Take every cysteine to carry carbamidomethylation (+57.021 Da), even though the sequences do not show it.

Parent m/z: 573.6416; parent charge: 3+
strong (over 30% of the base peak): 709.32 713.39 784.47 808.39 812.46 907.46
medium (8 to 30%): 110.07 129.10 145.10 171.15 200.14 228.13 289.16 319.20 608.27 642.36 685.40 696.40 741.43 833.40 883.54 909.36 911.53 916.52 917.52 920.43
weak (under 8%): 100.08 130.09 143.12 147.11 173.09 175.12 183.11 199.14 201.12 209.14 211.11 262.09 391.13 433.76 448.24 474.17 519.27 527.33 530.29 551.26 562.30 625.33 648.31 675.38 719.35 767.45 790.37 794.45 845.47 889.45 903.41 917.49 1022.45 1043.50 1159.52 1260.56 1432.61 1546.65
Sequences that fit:
#1 KRELDAVVVTCETAK (prob. 99%)
Modifications: only the fixed ones
Molecular formula: C72H127N21O25S
Mass error: -0.2 ppm
Bond coverage: 10 of 14
Source protein: Sodium stibogluconate resistance protein (Tb07.27E10.660, Q57ZF5)
Residues: 246-260
Protein's organism: Trypanosoma brucei
Assigned peaks:
147.11  y1
319.20  y3
448.24  y4
608.27  y5
709.32  y6
808.39  y7
907.46  y8
527.33  b4
642.36  b5
713.39  b6
812.46  b7
911.53  b8
129.10  y1-H2O
130.09  y1-NH3
200.14  y2-H2O
201.12  y2-NH3
790.37  y7-H2O
889.45  y8-H2O
625.33  b5-NH3
794.45  b7-H2O
685.40  a6
784.47  a7
883.54  a8
145.10  internal TA-CO
171.15  internal VV-CO
173.09  internal TA
199.14  internal VV
262.09  internal TC
391.13  internal TCE

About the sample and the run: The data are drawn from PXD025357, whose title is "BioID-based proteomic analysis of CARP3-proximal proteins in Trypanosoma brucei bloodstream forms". Sample organism: Trypanosoma brucei. The sample: material: cells; time: bloodstream form. The digest was prepared with trypsin. MS used: Q Exactive. The software merged each recognised isotope cluster into one peak at charge 1.